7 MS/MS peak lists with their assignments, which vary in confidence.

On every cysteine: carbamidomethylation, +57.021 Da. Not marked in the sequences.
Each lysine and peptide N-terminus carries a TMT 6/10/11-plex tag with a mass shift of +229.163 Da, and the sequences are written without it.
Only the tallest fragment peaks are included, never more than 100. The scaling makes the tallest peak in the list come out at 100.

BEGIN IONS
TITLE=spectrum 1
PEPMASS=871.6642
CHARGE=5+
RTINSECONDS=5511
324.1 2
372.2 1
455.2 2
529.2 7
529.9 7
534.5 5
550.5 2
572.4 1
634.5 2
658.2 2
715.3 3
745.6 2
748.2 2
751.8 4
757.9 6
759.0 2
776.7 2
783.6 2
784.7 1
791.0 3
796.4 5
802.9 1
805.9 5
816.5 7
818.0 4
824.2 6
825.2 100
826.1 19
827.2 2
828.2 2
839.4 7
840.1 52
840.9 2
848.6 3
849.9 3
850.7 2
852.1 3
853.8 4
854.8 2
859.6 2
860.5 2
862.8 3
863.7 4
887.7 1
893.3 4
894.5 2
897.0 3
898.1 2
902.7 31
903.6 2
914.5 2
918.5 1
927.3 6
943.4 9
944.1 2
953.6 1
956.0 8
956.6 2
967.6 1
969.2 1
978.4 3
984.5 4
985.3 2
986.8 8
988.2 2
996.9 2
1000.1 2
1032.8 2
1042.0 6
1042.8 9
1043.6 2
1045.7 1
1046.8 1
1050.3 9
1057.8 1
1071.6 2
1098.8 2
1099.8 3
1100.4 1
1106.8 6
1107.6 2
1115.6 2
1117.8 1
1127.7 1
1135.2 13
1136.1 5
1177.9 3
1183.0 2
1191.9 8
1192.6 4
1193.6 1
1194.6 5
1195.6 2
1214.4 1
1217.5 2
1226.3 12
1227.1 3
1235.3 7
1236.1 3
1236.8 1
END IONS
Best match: AALSQKPLNNNNEDDEGISHVPKPYGNNDSAK with an M+1 precursor (prob. 0.98)
Formula: C176[13C]16H306N48[15N]4O62; Cleavages seen: 7 of 31; Order taken from the database: A1-E16, H20-V21, P22-K23, P24-D29, S30-K32
Matched peaks:
y11++	825.2
b21+++	902.7
b17++	1135.2
b19-H2O++	1226.3
y13++	943.4
y14++	986.8
b19++	1235.3
y3	534.5
y9	1194.6
y16++	1071.6
y9 iso1	1195.6

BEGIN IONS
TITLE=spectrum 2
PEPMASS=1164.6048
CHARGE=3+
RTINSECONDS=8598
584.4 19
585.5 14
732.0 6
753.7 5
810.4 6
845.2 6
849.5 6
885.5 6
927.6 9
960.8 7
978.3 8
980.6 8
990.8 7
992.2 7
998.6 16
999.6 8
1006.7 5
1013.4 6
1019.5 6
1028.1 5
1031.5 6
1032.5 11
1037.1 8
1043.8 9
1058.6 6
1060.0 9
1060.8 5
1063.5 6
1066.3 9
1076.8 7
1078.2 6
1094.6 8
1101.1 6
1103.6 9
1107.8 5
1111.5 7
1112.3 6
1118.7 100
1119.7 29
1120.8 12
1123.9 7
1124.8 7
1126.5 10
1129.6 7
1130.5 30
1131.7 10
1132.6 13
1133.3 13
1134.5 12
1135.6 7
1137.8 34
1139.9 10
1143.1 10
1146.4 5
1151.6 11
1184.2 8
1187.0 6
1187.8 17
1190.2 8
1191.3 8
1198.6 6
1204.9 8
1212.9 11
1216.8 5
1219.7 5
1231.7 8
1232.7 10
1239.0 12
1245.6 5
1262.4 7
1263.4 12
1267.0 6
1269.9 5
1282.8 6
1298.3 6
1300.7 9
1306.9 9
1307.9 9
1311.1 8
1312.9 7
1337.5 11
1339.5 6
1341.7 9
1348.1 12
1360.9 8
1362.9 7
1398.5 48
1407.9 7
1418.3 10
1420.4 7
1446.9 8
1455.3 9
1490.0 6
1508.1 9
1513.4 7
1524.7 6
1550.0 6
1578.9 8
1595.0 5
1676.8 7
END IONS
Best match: QLLPESTPAGNQEM(ox)ELFELPATYEIGIVR with an M+1 precursor (prob. 0.85)
Formula: C153[13C]4H249N36[15N]O50S; Cleavages seen: 9 of 28; Order taken from the database: Q1-L3, P4-E5, S6-T7, A9-E13, M14-F17, P20-T22, Y23-R29
Matched peaks:
y10	1118.7
b18++	1130.5
y10 iso1	1119.7
b3	584.4
b7	998.6
b17++	1066.3
b7 iso1	999.6
y11	1231.7
b7-H2O	980.6
y12	1360.9
y21++	1198.6
y7	849.5
b5	810.4
b13	1595.0

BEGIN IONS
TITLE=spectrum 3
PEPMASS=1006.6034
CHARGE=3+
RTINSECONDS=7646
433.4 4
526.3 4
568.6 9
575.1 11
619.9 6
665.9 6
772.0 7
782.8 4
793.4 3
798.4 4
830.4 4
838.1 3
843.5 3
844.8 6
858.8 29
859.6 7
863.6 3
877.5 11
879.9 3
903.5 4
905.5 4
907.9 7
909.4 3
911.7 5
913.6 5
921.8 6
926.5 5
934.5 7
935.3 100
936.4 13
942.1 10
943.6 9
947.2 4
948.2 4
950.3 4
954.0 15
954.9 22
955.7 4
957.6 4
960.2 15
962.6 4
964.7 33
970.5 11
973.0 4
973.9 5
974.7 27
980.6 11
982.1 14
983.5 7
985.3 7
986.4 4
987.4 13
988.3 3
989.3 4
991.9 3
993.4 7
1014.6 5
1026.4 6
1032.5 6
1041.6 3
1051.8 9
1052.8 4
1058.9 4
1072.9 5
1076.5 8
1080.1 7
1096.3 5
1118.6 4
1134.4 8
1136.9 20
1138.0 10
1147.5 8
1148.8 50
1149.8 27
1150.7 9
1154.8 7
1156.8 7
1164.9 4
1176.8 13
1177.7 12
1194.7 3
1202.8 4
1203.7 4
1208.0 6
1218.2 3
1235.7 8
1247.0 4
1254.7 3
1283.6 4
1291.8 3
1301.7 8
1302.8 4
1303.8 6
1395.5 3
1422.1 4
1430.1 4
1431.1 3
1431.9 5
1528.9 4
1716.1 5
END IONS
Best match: IGSNNSTTPTVPLKPPPPLTLGK with an M+1 precursor (prob. 0.70)
Matched peaks:
b14++	935.3
y9	1148.8
y12++	858.8
y9 iso1	1149.8
b15-H2O++	974.7
y7	954.9
b19-H2O++	1176.8
y9++	575.1
y8	1051.8
b11	1301.7
y12	1716.1
b10	1202.8
y8 iso1	1052.8
b11 iso1	1302.8
y2	433.4
y7 iso1	955.7
b10 iso1	1203.7
b7	903.5

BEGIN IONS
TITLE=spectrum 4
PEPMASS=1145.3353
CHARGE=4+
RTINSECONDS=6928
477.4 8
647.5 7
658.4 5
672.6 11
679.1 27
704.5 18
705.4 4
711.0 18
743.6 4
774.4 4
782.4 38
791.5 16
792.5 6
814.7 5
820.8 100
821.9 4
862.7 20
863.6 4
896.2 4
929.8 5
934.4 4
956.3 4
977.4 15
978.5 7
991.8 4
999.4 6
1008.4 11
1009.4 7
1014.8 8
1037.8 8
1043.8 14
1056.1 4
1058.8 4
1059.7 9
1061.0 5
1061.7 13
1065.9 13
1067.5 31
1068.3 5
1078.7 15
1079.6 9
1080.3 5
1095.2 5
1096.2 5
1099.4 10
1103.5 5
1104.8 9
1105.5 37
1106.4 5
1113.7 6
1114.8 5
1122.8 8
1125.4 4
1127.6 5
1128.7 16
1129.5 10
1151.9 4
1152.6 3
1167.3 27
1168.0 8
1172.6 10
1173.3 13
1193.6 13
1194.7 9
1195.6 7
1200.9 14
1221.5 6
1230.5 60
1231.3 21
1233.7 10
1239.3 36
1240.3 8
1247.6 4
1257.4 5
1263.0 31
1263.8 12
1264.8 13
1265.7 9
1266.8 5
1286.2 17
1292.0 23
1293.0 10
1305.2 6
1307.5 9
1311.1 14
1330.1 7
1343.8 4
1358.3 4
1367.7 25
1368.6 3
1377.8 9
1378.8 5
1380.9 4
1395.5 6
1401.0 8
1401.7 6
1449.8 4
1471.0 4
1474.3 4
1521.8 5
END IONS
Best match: SLVEPKEDEKGDDVDDPENQNSALADTDASGGLTK with an M+2 precursor (prob. 0.60); else SLVEPKEDEKGDDVDDPEN(deam)QNSALADTDASGGLTK with an M+1 precursor (prob. 0.20); else SLVEPKEDEKGDDVDDPENQN(deam)SALADTDASGGLTK with an M+1 precursor (prob. 0.15)
Either deamidation, or the instrument picked a heavier isotope.
Matched peaks, assuming the first:
b16++	1230.5
b28+++	1239.3
b23+++	1067.5
b29+++	1263.0
b26+++	1167.3
b8++	679.1
y25++ or b33+++	1367.7
b30+++	1292.0
y5	704.5
b25+++	1128.7
y6	791.5
y9	1078.7
b22+++	1043.8
b27+++	1200.9
y11	1264.8
y10	1193.6
b13++	1065.9
b12++	1008.4
y11 iso1	1265.7
y9 iso1	1079.6
y12	1377.8
y10 iso1	1194.7
y19++	1059.7
y2	477.4
y4	647.5
y6 iso1	792.5
y12 iso1	1378.8
b4	658.4
y5 iso1	705.4
y11-NH3	1247.6

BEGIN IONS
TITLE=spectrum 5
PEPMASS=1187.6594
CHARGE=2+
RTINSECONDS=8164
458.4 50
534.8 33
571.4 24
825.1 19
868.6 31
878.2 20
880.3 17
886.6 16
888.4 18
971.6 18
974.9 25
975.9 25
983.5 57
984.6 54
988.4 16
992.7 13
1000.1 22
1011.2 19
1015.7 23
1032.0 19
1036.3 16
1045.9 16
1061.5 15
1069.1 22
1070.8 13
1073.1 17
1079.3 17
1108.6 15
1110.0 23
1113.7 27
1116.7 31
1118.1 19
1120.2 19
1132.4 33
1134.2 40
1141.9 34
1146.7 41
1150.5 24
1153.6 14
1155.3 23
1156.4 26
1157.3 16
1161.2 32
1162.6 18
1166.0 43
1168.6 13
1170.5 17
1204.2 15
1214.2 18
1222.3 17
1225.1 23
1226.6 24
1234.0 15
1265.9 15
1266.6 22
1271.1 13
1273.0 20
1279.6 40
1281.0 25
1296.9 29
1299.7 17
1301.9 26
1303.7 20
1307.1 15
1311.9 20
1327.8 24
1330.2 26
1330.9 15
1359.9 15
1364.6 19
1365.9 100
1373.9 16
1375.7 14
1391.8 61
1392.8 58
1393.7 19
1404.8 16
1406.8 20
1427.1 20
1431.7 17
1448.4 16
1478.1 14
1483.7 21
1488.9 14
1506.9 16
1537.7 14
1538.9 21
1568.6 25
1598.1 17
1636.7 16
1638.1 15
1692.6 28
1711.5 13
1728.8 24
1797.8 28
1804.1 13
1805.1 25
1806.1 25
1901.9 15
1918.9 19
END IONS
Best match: IDLPAEN(deam)SNSETIIITGK (prob. 0.35)
Matched peaks:
y11	1391.8
y11 iso1	1392.8
b7	983.5
b2	458.4
b6	868.6
b3	571.4
y11-H2O	1373.9
y12	1506.9
y12-H2O	1488.9
y15	1804.1

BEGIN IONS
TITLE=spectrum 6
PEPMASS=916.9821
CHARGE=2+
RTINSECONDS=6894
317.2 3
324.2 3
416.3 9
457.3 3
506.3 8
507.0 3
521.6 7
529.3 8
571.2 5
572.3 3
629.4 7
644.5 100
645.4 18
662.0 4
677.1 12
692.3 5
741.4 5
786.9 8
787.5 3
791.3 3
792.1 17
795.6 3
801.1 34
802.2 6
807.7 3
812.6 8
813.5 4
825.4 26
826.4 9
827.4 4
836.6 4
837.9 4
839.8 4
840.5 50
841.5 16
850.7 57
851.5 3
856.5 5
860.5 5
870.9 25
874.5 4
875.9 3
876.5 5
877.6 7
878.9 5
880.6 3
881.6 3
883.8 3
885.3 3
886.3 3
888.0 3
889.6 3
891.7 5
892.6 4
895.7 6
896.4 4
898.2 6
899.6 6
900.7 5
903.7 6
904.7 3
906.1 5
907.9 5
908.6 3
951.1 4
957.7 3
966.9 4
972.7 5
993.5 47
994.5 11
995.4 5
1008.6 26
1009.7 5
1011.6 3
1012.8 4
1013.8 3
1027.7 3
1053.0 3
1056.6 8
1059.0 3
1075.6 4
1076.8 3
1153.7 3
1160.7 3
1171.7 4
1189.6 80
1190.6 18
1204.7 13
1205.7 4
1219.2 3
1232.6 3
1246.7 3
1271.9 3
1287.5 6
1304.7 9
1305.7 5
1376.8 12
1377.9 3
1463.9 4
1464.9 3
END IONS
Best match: SVIDPVPAPVGDSHVD (prob. 0.99)
Formula: C78[13C]4H130N19[15N]O27; Cleavages seen: 14 of 15; Order taken from the database: P9-V10
Matched peaks:
b4	644.5
y12	1189.6
b15++	850.7
b6	840.5
y10	993.5
b14++	801.1
y8	825.4
b8	1008.6
b4 iso1	645.4
y12 iso1	1190.6
b14-H2O++	792.1
b6 iso1	841.5
b10	1204.7
b12	1376.8
y10 iso1	994.5
y13	1304.7
b2	416.3
y8 iso1	826.4
b3	529.3
a6	812.6
y6	629.4
b8 iso1	1009.7
b5	741.4
y13 iso1	1305.7
b10 iso1	1205.7
b13	1463.9
y9	896.4
b13 iso1	1464.9
b12 iso1	1377.9
y4	457.3
b1	317.2
y5	572.3

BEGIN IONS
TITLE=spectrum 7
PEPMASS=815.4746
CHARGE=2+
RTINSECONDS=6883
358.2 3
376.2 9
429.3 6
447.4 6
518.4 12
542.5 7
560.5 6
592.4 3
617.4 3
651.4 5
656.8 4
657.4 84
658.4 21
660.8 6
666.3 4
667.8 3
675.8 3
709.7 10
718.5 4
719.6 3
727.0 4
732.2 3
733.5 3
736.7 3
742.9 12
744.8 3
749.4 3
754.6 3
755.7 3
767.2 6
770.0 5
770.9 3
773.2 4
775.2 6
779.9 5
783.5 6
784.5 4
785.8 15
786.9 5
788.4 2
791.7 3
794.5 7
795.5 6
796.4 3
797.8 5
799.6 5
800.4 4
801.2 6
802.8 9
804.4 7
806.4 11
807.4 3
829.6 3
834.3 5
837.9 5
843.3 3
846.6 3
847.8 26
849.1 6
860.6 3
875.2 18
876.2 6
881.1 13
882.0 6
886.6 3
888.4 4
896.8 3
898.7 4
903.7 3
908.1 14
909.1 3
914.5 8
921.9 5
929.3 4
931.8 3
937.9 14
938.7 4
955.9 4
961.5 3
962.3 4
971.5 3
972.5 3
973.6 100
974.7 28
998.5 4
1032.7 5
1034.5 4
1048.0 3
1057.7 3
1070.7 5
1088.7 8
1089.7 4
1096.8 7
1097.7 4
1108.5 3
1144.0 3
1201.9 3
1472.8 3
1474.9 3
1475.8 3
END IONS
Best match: GAALDPGCVLAK (prob. 0.99)
Formula: C66[13C]8H126N16[15N]2O20S; Cleavages seen: 8 of 11; Order taken from the database: G1-A2, A3-L4, G7-C8
Matched peaks:
y7	973.6
b5	657.4
y7 iso1	974.7
b5 iso1	658.4
parent-H2O++	806.4
y1	376.2
y8	1088.7
y3	560.5
a7	783.5
y2	447.4
y8 iso1	1089.7
b6	754.6
b2	358.2
b8	971.5

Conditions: Organism(s): Homo sapiens. On-bead tryptic digestion of proximity-labeled proteins, TMT 11-plex labeling, high-pH reversed-phase fractionation into eight fractions; nanoLC C18 50 cm, Orbitrap Fusion with multinotch SPS-MS3 quantitation. Protease used: trypsin. Acquisition details: instrument Orbitrap Fusion, fragmentation CID. Fragment tolerance: 0.5 m/z.